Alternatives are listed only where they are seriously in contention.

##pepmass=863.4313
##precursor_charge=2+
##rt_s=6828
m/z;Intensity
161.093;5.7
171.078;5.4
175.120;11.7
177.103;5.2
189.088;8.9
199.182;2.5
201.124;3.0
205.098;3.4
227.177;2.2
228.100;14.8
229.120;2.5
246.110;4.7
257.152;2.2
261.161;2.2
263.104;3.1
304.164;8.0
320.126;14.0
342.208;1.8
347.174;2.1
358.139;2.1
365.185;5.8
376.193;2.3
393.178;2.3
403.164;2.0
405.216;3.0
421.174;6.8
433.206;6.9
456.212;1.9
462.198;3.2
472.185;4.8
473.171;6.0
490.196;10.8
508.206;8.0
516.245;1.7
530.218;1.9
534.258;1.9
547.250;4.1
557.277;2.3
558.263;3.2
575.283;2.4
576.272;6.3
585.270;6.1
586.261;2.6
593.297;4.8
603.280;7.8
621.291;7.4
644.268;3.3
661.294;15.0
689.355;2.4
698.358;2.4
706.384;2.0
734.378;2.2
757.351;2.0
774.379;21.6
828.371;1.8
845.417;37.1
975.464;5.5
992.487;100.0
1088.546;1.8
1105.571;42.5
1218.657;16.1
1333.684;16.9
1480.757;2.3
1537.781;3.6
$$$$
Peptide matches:
* STGFDLIFALNNEER, probability 0.99
Modifications: none | Monoisotopic mass: 1724.8370 Da | Precursor mass error: +6.4 ppm | Backbone bonds with an ion: 13 of 14 | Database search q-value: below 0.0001 | Protein's organism: Bombyx mori
Annotated peaks: a(2) = 161.09, b(2)-H2O = 171.08, y(1) = 175.12, int GF-CO = 177.10, b(2) = 189.09, int LI-CO = 199.18, int DL-CO = 201.12, int GF = 205.10, int LI = 227.18, b(3)-H2O = 228.10, int DL = 229.12, b(3) = 246.11, int IF = 261.16, int FD = 263.10, y(2) = 304.16, int GFD = 320.13, int DLI = 342.21, int NNE = 358.14, a(4) = 365.19, b(4) = 393.18, int TGFD = 421.17, y(3) = 433.21, b(5)-H2O = 490.20, b(5) = 508.21, y(4) = 547.25, a(6) = 593.30, b(6)-H2O = 603.28, b(6) = 621.29, y(5)-NH3 = 644.27, y(5) = 661.29, a(7) = 706.38, b(7) = 734.38, y(6)-NH3 = 757.35, y(6) = 774.38, y(7) = 845.42, y(8)-NH3 = 975.46, y(8) = 992.49, y(9)-NH3 = 1088.55, y(9) = 1105.57, y(10) = 1218.66, y(11) = 1333.68, y(12) = 1480.76, y(13) = 1537.78

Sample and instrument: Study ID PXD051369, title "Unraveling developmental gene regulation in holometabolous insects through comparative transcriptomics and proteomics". The sample material stems from Bombyx mori. Sample details: material: whole animal; time: egg, freshly laid (white); stage: egg. The peptides come from proteins digested with trypsin. Fragmentation: HCD; instrument: Orbitrap Exploris 480.